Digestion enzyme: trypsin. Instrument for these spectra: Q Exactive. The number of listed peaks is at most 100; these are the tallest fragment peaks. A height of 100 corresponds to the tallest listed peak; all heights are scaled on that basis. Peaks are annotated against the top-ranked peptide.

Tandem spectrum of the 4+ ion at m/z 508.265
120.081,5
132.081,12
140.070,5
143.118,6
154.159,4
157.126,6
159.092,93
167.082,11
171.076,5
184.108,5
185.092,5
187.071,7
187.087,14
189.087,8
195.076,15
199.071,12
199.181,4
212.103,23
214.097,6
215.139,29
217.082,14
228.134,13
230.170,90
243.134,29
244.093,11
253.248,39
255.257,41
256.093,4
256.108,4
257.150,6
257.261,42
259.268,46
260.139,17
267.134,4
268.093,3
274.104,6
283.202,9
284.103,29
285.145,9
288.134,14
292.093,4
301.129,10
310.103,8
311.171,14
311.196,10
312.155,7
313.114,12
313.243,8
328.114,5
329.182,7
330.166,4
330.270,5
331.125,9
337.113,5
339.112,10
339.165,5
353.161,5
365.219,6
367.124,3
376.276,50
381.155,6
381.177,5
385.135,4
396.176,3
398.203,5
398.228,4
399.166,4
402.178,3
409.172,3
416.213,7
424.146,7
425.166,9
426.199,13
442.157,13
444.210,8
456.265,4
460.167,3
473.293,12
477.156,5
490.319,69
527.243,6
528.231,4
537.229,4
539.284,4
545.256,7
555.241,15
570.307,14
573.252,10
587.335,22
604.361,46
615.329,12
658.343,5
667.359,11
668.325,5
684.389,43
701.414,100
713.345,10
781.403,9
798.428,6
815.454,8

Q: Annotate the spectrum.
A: {"376.276": "y1 +K[TMT6plex]", "490.319": "y2 +N", "604.361": "y3 +N", "701.414": "y4 +P", "815.454": "y5 +N", "243.134": "b2 +IE", "330.166": "b3 +S", "573.252": "b6 +EGG", "473.293": "y2-NH3", "587.335": "y3-NH3", "684.389": "y4-NH3", "798.428": "y5-NH3", "312.155": "b3-H2O", "555.241": "b6-H2O", "668.325": "b7-H2O", "781.403": "b8-H2O", "215.139": "a2", "545.256": "a6", "228.134": "internal-GGL", "244.093": "internal-EGG", "256.093": "internal-SEG-H2O", "274.104": "internal-SEG", "331.125": "internal-SEGG", "402.178": "internal-TWN", "159.092": "Imm-W", "230.170": "whole tag"}

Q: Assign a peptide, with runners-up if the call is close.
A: IESEGGLIETWNPNNK[TMT6plex], probability 99%

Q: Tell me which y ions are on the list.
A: y1, y2, y3, y4 and y5.

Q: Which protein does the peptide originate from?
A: Legumin A2 (LEGA2, P15838, Pisum sativum), residues 46 to 61 (other genes whose proteins hold it: 4).